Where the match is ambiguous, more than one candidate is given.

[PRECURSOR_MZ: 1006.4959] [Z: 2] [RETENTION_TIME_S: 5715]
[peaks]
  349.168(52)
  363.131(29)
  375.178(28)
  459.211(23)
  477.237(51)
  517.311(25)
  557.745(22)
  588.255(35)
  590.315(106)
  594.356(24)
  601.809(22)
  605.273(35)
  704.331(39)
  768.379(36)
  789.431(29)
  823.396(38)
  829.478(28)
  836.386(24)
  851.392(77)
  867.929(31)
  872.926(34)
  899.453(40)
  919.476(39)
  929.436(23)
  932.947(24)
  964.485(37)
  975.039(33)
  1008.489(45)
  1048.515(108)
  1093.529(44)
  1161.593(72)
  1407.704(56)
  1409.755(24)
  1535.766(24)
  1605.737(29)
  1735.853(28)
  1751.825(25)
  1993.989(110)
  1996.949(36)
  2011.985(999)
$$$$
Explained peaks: 349.168 = y3, 363.131 = internal SQM[Oxidation], 459.211 = y4-18, 477.237 = b4, 588.255 = b5-17, 590.315 = y5, 768.379 = y13(2+), 823.396 = a7, 851.392 = b7, 919.476 = y8, 932.947 = y16(2+), 964.485 = b8, 1048.515 = y9, 1093.529 = b9, 1161.593 = y10, 1407.704 = y12, 1535.766 = b13, 1605.737 = y14-17, 1751.825 = y15, 2011.985 = p
Proposed peptide: FLESQM[Oxidation]VIEESILQSDK
Chance of being right: 0.99
Mods: oxidation on M6; Chemical formula: C87H142N20O32S; Calculated mass: 2010.9820 Da; Mass error: -2.3 ppm; Matched intensity: 74%; Bond coverage: 10 of 16; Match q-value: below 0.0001; Source protein: Guanylate-binding protein 6 (GBP6, Q6ZN66); Residues the ladder does not order: E3-S4, M6-V7, E10-I12, S15-K17

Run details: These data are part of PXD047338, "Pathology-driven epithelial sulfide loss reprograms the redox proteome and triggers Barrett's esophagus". Material from Homo sapiens was analysed. The study examines protein persulfidation and total proteome changes in esophageal epithelium across healthy squamous, reflux-exposed (GERD) and metaplastic (Barrett's esophagus) tissue from patients. Experimental models altering hydrogen sulfide levels are also used. Sample conditions: material: esophageal biopsy. Protease for the digest: trypsin. Acquired on timsTOF Pro 2.